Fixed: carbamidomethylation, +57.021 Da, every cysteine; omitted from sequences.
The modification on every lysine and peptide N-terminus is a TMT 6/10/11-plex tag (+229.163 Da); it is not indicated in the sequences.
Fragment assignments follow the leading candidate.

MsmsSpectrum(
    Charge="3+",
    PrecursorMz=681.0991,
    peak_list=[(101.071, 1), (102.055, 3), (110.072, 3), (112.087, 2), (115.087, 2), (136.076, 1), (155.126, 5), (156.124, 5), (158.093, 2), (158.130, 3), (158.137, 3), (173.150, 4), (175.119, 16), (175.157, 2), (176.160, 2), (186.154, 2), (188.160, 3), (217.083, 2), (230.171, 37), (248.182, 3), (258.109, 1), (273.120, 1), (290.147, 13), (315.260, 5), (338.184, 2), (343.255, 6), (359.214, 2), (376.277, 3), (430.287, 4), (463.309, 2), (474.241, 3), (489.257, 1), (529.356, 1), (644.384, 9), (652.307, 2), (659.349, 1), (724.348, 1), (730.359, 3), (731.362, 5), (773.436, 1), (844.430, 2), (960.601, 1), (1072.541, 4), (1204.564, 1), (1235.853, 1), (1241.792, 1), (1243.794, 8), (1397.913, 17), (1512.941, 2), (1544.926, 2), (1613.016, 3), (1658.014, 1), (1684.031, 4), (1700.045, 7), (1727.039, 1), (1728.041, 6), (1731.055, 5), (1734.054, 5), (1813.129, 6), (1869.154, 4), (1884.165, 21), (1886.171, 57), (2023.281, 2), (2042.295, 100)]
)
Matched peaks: y1 +K at 376.277; y2 +S at 463.309; y6 at 1397.913; y7 +D at 1512.941; b1 +L at 343.255; b2 +S at 430.287; b3 +V at 529.356; b4 +D at 644.384; a1 at 315.260; imm. Y at 136.076; cleaved tag at 230.171
Candidate: LSVDYGKKSK
Estimated probability: 0.90
Lower-ranked matches: none
Formula: C82[13C]16H165N17[15N]4O24
Calculated monoisotopic mass: 2040.2755 Da
Error: +0.0 ppm
Bonds covered: 6 of 9
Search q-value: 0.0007

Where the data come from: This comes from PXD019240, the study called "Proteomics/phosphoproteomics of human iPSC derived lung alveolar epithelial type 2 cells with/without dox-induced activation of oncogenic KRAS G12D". Sample species: Homo sapiens. Experimental condition: strain: iPSC line with NKX2-1 GFP and SFTPC tdTomato reporters; material: iPSC-derived alveolar epithelial type 2 cells; genotype: doxycycline-inducible KRAS G12D in AAVS1; extract: whole proteome; tmt mix: doxycycline vs vehicle. The digesting enzyme was trypsin. Recorded on Q Exactive HF-X. Processing: isotope clusters collapsed and converted to charge 1; other peaks left as measured.